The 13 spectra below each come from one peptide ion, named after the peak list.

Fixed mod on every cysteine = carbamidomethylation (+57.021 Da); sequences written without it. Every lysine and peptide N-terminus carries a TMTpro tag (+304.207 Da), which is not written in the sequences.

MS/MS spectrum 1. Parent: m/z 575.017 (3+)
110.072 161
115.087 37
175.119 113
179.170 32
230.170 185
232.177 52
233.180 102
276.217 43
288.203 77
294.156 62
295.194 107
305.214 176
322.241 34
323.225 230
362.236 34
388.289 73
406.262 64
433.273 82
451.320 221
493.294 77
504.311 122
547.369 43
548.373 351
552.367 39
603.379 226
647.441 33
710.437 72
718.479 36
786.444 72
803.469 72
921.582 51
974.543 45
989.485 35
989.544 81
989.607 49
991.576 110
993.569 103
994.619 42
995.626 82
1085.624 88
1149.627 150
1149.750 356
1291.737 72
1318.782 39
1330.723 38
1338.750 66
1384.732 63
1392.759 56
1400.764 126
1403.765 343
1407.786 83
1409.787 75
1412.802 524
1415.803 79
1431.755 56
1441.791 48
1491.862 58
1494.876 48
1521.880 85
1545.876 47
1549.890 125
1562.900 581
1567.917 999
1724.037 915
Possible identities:
1) TSPGRPLGTTK: high, 90%
Modified residues: only the fixed ones | Bond coverage: 6 of 10 | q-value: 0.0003 | Protein: UPF0461 protein C5orf24 homolog (CUNH5orf24, A0A9F5MZU1) | Neutral mass: 1722.029 Da
Peak assignments: 305.214 intact tag, 406.262 b1, 451.320 y1, 493.294 b2, 552.367 y2, 710.437 y4, 786.444 b5-NH3, 803.469 b5

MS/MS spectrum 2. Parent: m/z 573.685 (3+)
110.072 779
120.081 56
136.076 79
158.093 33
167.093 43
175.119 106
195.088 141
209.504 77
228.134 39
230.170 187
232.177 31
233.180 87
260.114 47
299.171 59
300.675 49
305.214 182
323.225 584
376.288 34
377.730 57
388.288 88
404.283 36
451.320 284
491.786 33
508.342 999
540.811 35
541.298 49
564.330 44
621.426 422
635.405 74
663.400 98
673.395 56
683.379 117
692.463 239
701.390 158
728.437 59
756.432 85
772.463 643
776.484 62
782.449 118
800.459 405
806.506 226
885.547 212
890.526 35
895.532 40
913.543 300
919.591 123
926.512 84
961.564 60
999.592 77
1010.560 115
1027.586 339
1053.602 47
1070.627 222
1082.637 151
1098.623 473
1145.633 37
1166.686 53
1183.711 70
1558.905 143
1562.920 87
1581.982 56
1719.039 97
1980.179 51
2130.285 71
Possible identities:
1) HGTTVLNALGK: very high, 99%
Modified residues: only the fixed ones | Bond coverage: 8 of 10 | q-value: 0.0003 | Protein: Myoglobin (MB, A0A9F2N9H4) | Neutral mass: 1718.033 Da
Peak assignments: 110.072 imm H, 228.134 LN internal, 299.171 LNA internal, 300.675 b3++, 305.214 intact tag, 451.320 y1, 508.342 y2, 540.811 b8-H2O++, 541.298 b8-NH3++, 621.426 y3, 673.395 a4, 683.379 b4-H2O, 692.463 y4, 701.390 b4, 772.463 a5, 782.449 b5-H2O, 800.459 b5, 806.506 y5, 885.547 a6, 895.532 b6-H2O, 913.543 b6, 919.591 y6, 999.592 a7, 1010.560 b7-NH3, 1027.586 b7, 1070.627 a8, 1098.623 b8, 1719.039 p

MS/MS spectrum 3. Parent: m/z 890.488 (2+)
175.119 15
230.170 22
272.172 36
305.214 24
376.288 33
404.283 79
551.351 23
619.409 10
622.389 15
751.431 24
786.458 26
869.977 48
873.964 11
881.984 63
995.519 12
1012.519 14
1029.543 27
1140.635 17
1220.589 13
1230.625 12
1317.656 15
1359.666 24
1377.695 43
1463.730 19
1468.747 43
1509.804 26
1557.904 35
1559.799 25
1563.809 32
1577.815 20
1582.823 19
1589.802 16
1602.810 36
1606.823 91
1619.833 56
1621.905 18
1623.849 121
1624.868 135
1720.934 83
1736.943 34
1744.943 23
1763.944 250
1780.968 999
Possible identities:
1) VFAENETGISRPR: high, 90%
Modified residues: only the fixed ones | Bond coverage: 7 of 12 | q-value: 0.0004 | Protein: Titin (TTN, A0A9F5I8Y1) | Neutral mass: 1778.961 Da
Peak assignments: 175.119 y1, 272.172 y2, 305.214 intact tag, 376.288 a1, 404.283 b1, 551.351 b2, 622.389 b3, 751.431 b4, 786.458 y7, 1012.519 y9-NH3, 1029.543 y9, 1359.666 y12-NH3

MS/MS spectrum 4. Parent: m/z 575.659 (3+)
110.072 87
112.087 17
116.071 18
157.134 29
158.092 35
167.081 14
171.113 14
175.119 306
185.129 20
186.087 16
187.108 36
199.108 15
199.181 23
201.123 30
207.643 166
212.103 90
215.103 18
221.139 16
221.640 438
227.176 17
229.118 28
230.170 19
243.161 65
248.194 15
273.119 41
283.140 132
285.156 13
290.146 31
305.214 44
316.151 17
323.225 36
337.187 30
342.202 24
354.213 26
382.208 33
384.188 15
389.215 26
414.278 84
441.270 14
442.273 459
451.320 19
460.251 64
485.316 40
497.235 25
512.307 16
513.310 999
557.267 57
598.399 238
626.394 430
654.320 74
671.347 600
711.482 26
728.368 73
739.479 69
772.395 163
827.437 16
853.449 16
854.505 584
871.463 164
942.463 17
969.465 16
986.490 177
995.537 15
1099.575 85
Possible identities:
1) HALLDVTPNAVDR: very high, 99%
Modified residues: only the fixed ones | Bond coverage: 11 of 12 | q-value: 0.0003 | Protein: Zona occludens protein 1 (TJP1, A0A9F5IN09) | Neutral mass: 1723.955 Da
Peak assignments: 110.072 imm H, 112.087 imm R-NH3, 157.134 AL-CO internal, 158.092 y1-NH3, 171.113 AV internal, 175.119 y1, 185.129 AL internal, 186.087 NA internal, 187.108 DV-CO internal, 199.108 TP internal, 199.181 LL-CO internal, 201.123 VT internal, 212.103 PN internal, 215.103 DV internal, 221.640 b1++, 227.176 LL internal, 229.118 LD internal, 273.119 y2-NH3, 283.140 PNA internal, 285.156 NAV internal, 290.146 y2, 305.214 intact tag, 316.151 DVT internal, 342.202 LLD internal, 382.208 PNAV internal, 384.188 TPNA internal, 389.215 y3, 414.278 a1, 441.270 LLDV internal, 442.273 b1, 460.251 y4, 485.316 a2, 497.235 PNAVD internal, 513.310 b2, 557.267 y5-NH3, 598.399 a3, 626.394 b3, 654.320 y6-NH3, 671.347 y6, 711.482 a4, 739.479 b4, 772.395 y7, 853.449 y8-H2O, 854.505 b5, 871.463 y8, 969.465 y9-NH3, 986.490 y9, 1099.575 y10

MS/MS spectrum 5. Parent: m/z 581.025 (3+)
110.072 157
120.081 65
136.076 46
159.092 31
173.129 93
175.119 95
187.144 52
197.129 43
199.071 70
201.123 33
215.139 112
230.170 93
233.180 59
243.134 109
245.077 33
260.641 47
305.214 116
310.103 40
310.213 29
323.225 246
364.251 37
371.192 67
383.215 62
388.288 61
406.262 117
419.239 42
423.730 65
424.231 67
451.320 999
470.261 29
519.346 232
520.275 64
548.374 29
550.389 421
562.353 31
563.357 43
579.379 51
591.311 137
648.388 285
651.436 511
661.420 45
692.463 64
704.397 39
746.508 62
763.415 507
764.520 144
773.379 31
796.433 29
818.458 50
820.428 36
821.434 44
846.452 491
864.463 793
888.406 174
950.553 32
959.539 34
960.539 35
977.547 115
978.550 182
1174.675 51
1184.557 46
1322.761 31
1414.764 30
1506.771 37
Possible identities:
1) TIEDTLLTVK: very high, 99%
Modified residues: only the fixed ones | Bond coverage: 9 of 9 | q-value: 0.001 | Protein: Arfaptin-1 isoform X1 (ARFIP1, A0A9F2N7K9) | Neutral mass: 1740.053 Da
Peak assignments: 173.129 TV-CO internal, 187.144 TL-CO internal, 197.129 TL-H2O internal, 201.123 TV internal, 215.139 TL internal, 243.134 IE internal, 245.077 ED internal, 305.214 intact tag, 406.262 b1, 451.320 y1, 519.346 b2, 550.389 y2, 648.388 b3, 651.436 y3, 746.508 y4-H2O, 763.415 b4, 764.520 y4, 846.452 b5-H2O, 864.463 b5, 959.539 b6-H2O, 960.539 b6-H2O isotope, 977.547 b6

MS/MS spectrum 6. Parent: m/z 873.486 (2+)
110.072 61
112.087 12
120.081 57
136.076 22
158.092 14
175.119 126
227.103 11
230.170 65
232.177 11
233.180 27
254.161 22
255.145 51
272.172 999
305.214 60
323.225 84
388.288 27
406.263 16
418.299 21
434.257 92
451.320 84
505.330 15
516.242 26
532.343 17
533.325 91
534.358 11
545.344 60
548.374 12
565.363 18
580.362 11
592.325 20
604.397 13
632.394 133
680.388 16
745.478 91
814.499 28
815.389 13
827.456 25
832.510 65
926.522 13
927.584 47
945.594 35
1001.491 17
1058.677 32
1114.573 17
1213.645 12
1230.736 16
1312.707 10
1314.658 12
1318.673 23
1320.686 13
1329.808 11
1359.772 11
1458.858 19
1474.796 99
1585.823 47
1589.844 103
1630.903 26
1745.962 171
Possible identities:
1) EVVISLLGDEDPR: very high, 99%
Modified residues: only the fixed ones | Bond coverage: 11 of 12 | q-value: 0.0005 | Protein: Huntingtin (HTT, A0A9F5J5A1) | Neutral mass: 1744.957 Da
Peak assignments: 112.087 imm R-NH3, 158.092 y1-NH3, 175.119 y1, 254.161 y2-H2O, 255.145 y2-NH3, 272.172 y2, 305.214 intact tag, 406.263 a1, 434.257 b1, 505.330 a2, 516.242 y4, 533.325 b2, 604.397 a3, 632.394 b3, 745.478 b4, 814.499 b5-H2O, 832.510 b5, 927.584 b6-H2O, 945.594 b6, 1001.491 y9, 1058.677 b7, 1114.573 y10, 1213.645 y11, 1230.736 b9, 1312.707 y12, 1359.772 b10, 1474.796 b11, 1745.962 p

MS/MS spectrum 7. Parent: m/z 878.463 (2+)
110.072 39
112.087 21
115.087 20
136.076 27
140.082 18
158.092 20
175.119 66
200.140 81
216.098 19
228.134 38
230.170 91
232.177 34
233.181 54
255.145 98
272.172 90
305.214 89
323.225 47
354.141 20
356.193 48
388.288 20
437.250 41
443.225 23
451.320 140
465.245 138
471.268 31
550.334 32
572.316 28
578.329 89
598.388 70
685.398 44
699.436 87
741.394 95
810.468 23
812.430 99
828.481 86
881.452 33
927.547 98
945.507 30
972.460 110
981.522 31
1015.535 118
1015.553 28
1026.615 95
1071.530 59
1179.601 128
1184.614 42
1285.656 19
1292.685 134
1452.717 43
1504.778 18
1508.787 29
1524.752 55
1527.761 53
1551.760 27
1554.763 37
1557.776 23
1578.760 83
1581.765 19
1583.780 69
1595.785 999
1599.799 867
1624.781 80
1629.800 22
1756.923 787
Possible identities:
1) CLYACVLTAQPR: very high, 99%
Modified residues: only the fixed ones | Bond coverage: 10 of 11 | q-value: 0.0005 | Protein: Elongation factor 2 (LOC103064308, A0A9F2R6G1) | Neutral mass: 1754.911 Da
Peak assignments: 112.087 imm R-NH3, 136.076 imm Y, 158.092 y1-NH3, 175.119 y1, 255.145 y2-NH3, 272.172 y2, 305.214 intact tag, 437.250 a1, 465.245 b1, 471.268 y4, 550.334 a2, 572.316 y5, 578.329 b2, 685.398 y6, 741.394 b3, 812.430 b4, 972.460 b5, 1015.535 y9, 1071.530 b6, 1184.614 b7, 1285.656 b8

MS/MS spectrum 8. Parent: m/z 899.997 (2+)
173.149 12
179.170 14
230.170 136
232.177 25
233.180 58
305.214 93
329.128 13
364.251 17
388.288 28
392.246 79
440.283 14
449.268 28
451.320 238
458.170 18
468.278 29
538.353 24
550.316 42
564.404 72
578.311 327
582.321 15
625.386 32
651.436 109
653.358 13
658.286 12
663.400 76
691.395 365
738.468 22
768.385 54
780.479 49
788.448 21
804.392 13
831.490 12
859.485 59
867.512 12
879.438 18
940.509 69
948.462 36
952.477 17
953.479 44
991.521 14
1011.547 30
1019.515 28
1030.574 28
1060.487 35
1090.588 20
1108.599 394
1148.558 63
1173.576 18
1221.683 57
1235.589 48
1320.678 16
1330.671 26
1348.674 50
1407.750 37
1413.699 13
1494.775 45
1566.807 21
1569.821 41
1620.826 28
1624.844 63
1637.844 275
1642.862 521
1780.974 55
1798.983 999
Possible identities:
1) SGELPACESLK: very high, 99%
Modified residues: only the fixed ones | Bond coverage: 10 of 10 | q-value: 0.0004 | Protein: Phosphoglycerate mutase (PGAM2, A0A9F2MVB1) | Neutral mass: 1797.979 Da
Peak assignments: 305.214 intact tag, 329.128 PAC internal, 364.251 a1, 392.246 b1, 449.268 b2, 451.320 y1, 458.170 PACE internal, 550.316 a3, 564.404 y2, 578.311 b3, 651.436 y3, 658.286 PACESL internal, 663.400 a4, 691.395 b4, 780.479 y4, 788.448 b5, 831.490 a6, 859.485 b6, 940.509 y5, 991.521 a7, 1011.547 y6, 1019.515 b7, 1090.588 y7-H2O, 1108.599 y7, 1148.558 b8, 1221.683 y8, 1235.589 b9, 1320.678 a10, 1330.671 b10-H2O, 1348.674 b10, 1407.750 y10, 1798.983 p

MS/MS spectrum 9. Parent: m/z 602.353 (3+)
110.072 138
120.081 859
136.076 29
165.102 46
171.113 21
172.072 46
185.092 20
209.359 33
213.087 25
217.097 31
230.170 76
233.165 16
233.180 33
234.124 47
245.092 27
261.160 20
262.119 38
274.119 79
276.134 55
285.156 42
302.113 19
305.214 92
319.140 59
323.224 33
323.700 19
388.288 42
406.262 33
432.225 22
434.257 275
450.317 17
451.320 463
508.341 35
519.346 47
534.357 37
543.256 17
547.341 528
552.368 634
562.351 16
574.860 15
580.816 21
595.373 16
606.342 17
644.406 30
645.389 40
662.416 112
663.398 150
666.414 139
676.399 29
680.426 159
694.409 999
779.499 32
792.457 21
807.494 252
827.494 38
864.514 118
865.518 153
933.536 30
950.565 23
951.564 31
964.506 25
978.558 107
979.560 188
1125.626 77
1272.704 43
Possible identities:
1) ELFLGNFQTK: very high, 99%
Modified residues: only the fixed ones | Bond coverage: 9 of 9 | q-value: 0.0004 | Protein: Complex I assembly factor ACAD9, mitochondrial (ACAD9, A0A9F2R193) | Neutral mass: 1804.037 Da
Peak assignments: 120.081 imm F, 171.113 LG internal, 172.072 GN internal, 233.165 LF-CO internal, 234.124 NF-CO internal, 261.160 LF internal, 262.119 NF internal, 276.134 FQ internal, 285.156 LGN internal, 305.214 intact tag, 319.140 GNF internal, 406.262 a1, 432.225 FLGN internal, 434.257 b1, 451.320 y1, 519.346 a2, 534.357 y2-H2O, 547.341 b2, 552.368 y2, 662.416 y3-H2O, 663.398 y3-NH3, 666.414 a3, 676.399 b3-H2O, 680.426 y3, 694.409 b3, 779.499 a4, 807.494 b4, 827.494 y4, 864.514 b5, 950.565 a6, 978.558 b6, 1125.626 b7

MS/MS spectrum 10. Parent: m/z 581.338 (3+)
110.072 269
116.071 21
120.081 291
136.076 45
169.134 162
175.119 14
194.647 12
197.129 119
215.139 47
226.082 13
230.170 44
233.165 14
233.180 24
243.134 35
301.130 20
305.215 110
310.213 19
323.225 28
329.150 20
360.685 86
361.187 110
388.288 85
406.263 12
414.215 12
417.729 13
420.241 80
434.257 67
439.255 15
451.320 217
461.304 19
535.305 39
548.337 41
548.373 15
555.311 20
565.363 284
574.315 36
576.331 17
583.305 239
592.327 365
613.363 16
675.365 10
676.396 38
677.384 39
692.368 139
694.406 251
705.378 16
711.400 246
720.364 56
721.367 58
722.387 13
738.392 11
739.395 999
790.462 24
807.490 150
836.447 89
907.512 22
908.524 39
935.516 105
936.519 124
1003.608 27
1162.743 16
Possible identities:
1) ETGFPVIENK: very high, 99%
Modified residues: only the fixed ones | Bond coverage: 9 of 9 | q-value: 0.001 | Protein: Plasminogen (PLG, A0A9F5J4Y1) | Neutral mass: 1740.992 Da
Peak assignments: 120.081 imm F, 169.134 PV-CO internal, 197.129 PV internal, 215.139 IE-CO internal, 243.134 IE internal, 305.215 intact tag, 310.213 PVI internal, 406.263 a1, 434.257 b1, 439.255 PVIE internal, 451.320 y1, 535.305 b2, 548.337 y2-NH3, 565.363 y2, 574.315 b3-H2O, 592.327 b3, 676.396 y3-H2O, 677.384 y3-NH3, 694.406 y3, 711.400 a4, 739.395 b4, 790.462 y4-NH3, 807.490 y4, 836.447 b5, 935.516 b6, 936.519 b6 isotope, 1003.608 y6

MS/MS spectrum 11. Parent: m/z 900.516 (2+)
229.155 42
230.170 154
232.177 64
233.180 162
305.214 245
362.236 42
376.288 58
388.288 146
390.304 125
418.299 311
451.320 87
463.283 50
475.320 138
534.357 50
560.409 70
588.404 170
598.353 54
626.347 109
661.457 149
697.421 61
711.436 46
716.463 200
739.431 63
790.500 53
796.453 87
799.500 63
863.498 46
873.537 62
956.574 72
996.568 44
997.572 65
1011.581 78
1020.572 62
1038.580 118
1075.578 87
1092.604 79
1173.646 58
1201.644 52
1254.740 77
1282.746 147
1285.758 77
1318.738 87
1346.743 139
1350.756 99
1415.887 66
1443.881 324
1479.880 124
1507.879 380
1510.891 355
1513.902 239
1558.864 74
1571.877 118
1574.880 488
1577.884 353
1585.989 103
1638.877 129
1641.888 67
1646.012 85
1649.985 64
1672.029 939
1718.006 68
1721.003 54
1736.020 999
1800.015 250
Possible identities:
1) LGLQM(+15.99)M(+15.99)EKPL: high, 90%
Modified residues: oxidation on M5 and oxidation on M6 | Bond coverage: 8 of 9 | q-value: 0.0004 | Protein: Transmembrane protein 14C (LOC103059846, A0A9F2WCR4) | Neutral mass: 1799.017 Da
Peak assignments: 229.155 y2, 305.214 intact tag, 390.304 a1, 418.299 b1, 475.320 b2, 560.409 a3, 588.404 b3, 661.457 y3, 716.463 b4, 790.500 y4, 799.500 b5-CH4SO, 863.498 b5, 873.537 y5-CH4SO, 1020.572 y6-CH4SO, 1075.578 b7-CH4SO, 1318.738 y9-CH4SO, 1507.879 b8-CH4SO, 1571.877 b8, 1800.015 p

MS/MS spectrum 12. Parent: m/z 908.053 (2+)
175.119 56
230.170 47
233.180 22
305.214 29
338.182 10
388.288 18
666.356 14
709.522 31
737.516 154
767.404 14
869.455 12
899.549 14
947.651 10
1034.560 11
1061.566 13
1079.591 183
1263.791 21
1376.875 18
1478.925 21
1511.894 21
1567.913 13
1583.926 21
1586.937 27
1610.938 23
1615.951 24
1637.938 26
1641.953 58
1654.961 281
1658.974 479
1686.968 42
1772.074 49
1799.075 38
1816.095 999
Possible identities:
1) KPITTGGITYR: high, 90%
Modified residues: only the fixed ones | Bond coverage: 8 of 10 | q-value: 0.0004 | Protein: Four and a half LIM domains protein 2 (FHL2, A0A9F2R1F9) | Neutral mass: 1814.091 Da
Peak assignments: 175.119 y1, 305.214 intact tag, 338.182 y2, 666.356 y6, 709.522 a1, 737.516 b1, 767.404 y7, 947.651 b3, 1061.566 y10-NH3, 1263.791 b7, 1376.875 b8

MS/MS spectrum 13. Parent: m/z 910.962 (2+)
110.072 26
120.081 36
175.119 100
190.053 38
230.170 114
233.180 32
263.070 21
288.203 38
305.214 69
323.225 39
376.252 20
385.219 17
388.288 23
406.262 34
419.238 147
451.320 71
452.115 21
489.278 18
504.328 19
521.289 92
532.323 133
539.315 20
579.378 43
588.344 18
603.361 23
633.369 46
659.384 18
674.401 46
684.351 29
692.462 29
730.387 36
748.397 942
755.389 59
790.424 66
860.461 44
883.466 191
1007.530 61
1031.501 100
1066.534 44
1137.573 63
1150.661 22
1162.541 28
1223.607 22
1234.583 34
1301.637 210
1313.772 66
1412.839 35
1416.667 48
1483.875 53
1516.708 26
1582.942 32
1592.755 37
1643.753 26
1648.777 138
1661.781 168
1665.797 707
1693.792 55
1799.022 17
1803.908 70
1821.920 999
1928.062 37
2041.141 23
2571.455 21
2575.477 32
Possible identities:
1) TDYAFEMAVSNIR: high, 90%
Modified residues: only the fixed ones | Bond coverage: 10 of 12 | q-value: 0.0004 | Protein: Hydroxyacid-oxoacid transhydrogenase, mitochondrial (ADHFE1, A0A9F2KVH1) | Neutral mass: 1819.909 Da
Peak assignments: 120.081 imm F, 175.119 y1, 288.203 y2, 305.214 intact tag, 385.219 y3-NH3, 406.262 b1, 489.278 y4, 521.289 b2, 588.344 y5, 659.384 y6, 684.351 b3, 755.389 b4, 790.424 y7, 1031.501 b6, 1066.534 y9, 1137.573 y10, 1162.541 b7

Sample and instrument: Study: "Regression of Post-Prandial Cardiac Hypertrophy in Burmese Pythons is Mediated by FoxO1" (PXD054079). Sample origin: Python bivittatus. Enzyme used for proteolysis: trypsin. Instrument used: Q Exactive HF-X. Charge deconvolution was applied to those fragments whose charge was readable.